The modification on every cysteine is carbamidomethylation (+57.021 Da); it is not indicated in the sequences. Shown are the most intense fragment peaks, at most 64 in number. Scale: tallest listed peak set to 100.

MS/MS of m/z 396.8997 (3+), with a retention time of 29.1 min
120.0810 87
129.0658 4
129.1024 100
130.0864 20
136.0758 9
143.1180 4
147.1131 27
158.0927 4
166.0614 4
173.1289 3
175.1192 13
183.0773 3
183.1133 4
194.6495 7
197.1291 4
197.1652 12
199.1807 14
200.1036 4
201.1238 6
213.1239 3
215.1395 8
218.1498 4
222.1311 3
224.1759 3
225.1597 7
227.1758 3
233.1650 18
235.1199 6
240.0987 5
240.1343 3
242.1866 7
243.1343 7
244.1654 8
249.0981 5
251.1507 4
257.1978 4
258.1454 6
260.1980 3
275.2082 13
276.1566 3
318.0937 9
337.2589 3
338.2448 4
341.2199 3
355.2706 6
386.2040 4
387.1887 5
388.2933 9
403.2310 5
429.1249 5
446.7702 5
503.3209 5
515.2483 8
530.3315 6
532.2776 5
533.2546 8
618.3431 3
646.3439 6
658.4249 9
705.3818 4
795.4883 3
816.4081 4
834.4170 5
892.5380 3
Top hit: KLIESDDLKK
Conf.: 0.99
PTMs: none
Monoisotopic mass: 1187.6762 Da
Explained intensity: 41%
Backbone bonds with an ion: 8 of 9
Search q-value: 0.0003
From protein: Uncharacterized protein (TDE_0537, Q73QA6)
Position in protein: 232-241
Protein's organism: Treponema denticola
Precursor neutral mass: 1187.677 Da
Order taken from the database: K1-L2
What each peak is:
y1: 147.1131
y2: 275.2082
y3: 388.2933
y3^2: 194.6495
y4: 503.3209
y5: 618.3431
y6: 705.3818
y7: 834.4170
b2: 242.1866
b3: 355.2706
y1-H2O: 129.1024
y1-NH3: 130.0864
y2-H2O: 257.1978
y7-H2O: 816.4081
b2-H2O: 224.1759
b2-NH3: 225.1597
b3-H2O: 337.2589
b3-NH3: 338.2448
internal SDD: 318.0937
Another precursor seems to contribute: AQVPHKELLR [z=3] - y1 175.1192, b2 200.1036, y4 530.3315, y5 658.4249, y6 795.4883, y7 892.5380

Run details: Sample species: Treponema denticola ATCC 35405. Experimental condition: strain: ATCC 35405. Protease used: trypsin. Spectra were acquired by HCD fragmentation; the instrument was Q Exactive.